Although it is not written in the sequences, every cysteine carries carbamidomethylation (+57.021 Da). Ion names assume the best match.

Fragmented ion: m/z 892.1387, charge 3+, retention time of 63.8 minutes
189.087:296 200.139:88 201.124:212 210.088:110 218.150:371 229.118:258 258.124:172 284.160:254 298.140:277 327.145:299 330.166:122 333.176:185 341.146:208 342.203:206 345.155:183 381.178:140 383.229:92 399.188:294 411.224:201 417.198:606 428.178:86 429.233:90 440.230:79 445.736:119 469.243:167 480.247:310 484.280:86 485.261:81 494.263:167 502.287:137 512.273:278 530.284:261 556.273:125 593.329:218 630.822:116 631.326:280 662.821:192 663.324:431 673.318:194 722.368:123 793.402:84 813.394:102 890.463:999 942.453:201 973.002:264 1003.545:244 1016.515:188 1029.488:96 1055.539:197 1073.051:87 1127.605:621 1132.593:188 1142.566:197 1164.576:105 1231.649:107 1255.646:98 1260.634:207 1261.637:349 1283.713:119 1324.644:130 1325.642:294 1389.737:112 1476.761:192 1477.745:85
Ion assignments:
  218.15 y2 +AK
  333.18 y3 +D
  480.25 y4 +F
  593.33 y5 +I
  722.37 y6 +E
  793.40 y7 +A
  890.46 y8 +P
  445.74 y8(2+)
  1003.55 y9 +L
  1132.59 y10 +E
  1231.65 y11 +V
  1389.74 y13 +GT
  1476.76 y14 +S
  973.00 y19(2+)
  1016.52 y20(2+) +S
  1073.05 y21(2+) +L
  189.09 b2 +ST
  417.20 b4 +ID
  530.28 b5 +I
  200.14 y2-H2O
  201.12 y2-NH3
  284.16 b3-H2O
  399.19 b4-H2O
  512.27 b5-H2O
  1325.64 b14-NH3
  663.32 b14-NH3(2+)
  1255.65 b25-H2O(2+)
  502.29 a5
  229.12 ID internal
  298.14 PAE internal
  330.17 TID internal
  341.15 PAGD internal
  342.20 IDI internal
  411.22 ELPA internal
  429.23 DILS internal
  469.24 PAGDK internal
  556.27 PAGDKS internal
  673.32 PAEIFD internal
Possible sequences:
1. STIDILSPAGDKSGTVELPAEIFDAK [near certain]
Calculated monoisotopic mass: 2673.3749 Da; Cleavages seen: 17 of 25; From protein: Large ribosomal subunit protein uL4 (rplD, A0ABY6IA68); Measured neutral mass: 2673.394 Da

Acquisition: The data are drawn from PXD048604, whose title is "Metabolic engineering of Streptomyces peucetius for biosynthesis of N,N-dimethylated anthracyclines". Organism(s): Streptomyces peucetius subsp. caesius. Protein digestion was performed with trypsin. For these measurements the instrument was Q Exactive HF and fragmentation was done by HCD.